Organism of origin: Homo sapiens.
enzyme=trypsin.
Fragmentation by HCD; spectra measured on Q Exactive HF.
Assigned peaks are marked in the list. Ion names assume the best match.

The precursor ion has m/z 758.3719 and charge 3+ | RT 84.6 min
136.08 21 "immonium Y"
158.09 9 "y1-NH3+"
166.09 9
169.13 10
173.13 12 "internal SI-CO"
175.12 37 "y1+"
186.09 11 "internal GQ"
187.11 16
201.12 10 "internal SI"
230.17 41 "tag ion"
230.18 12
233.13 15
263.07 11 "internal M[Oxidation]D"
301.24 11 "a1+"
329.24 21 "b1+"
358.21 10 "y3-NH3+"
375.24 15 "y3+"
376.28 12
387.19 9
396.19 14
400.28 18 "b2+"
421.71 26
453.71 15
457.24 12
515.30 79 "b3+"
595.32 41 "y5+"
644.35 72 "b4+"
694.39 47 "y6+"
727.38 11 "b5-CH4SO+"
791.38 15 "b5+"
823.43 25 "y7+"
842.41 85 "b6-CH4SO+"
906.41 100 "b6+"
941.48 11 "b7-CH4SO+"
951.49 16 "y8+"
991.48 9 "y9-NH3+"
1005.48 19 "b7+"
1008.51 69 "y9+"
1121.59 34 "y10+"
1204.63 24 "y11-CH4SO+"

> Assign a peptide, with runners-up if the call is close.
1) [TMT6plex]-VADEM[Oxidation]DVM[Oxidation]LGQEVGYSIR (confidence 99%)

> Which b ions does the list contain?
b1, b2, b3, b4, b5, b6 and b7.